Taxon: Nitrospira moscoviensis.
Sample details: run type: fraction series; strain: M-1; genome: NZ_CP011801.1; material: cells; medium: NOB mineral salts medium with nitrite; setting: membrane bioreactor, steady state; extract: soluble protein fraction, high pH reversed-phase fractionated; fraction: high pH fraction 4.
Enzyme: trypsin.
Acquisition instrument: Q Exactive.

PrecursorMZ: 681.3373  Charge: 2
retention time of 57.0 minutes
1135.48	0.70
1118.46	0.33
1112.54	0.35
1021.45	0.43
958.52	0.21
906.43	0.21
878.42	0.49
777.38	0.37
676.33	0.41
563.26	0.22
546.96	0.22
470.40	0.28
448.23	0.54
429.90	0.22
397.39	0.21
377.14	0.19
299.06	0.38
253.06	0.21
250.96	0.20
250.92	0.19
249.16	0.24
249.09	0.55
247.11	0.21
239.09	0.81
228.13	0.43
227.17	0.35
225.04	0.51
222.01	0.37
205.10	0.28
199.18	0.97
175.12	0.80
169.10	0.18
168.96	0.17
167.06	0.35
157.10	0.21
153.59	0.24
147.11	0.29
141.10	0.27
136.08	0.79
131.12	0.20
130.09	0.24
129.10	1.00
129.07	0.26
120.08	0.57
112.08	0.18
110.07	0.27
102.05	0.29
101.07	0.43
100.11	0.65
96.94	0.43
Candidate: ILNDETLDC[+57.0215]LR
Estimated probability: 0.99
Mods: carbamidomethylation on C9 | Theoretical neutral mass: 1360.6657 Da | Backbone bonds with an ion: 8 of 10 | Protein match: Delta-aminolevulinic acid dehydratase (hemB, A0A0K2GB49) | Residues: 138-148 | Protein's organism: Nitrospira moscoviensis | Order not shown by the fragments: C9-L10
Peaks accounted for: 175.12 y1 +R, 448.23 y3 +C[+57.0215]L, 563.26 y4 +D, 676.33 y5 +L, 777.38 y6 +T, 906.43 y7 +E, 1021.45 y8 +D, 1135.48 y9 +N, 227.17 b2 +IL, 1118.46 y9-NH3, 199.18 a2, 102.05 imm(E)